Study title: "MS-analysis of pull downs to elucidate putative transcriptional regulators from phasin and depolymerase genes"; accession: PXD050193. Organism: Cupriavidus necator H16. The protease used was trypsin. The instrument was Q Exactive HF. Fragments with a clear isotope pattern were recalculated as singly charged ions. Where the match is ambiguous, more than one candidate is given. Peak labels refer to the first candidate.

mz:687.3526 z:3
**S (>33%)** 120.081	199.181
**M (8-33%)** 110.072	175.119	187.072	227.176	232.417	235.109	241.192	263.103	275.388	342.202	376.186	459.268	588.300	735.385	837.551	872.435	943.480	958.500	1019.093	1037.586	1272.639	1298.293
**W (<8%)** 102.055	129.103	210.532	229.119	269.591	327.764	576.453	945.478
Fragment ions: 175.119 [y1], 459.268 [y4], 588.300 [y5], 735.385 [y6], 872.435 [y7], 943.480 [y8], 1272.639 [y11], 227.176 [b2], 342.202 [b3], 199.181 [a2], 187.072 [GE internal], 229.119 [ID internal], 235.109 [DF-CO internal], 263.103 [DF internal], 376.186 [IDF internal], 102.055 [imm(E)], 110.072 [imm(H)], 120.081 [imm(F)]
Match: LIDFLGEESLAHFEGVQR
Confidence: 0.99
Precursor mass error: -0.7 ppm
Share of listed intensity explained: 79%
Backbone bonds with an ion: 9 of 17
Protein match: Histidine--tRNA ligase (hisS, Q0K963)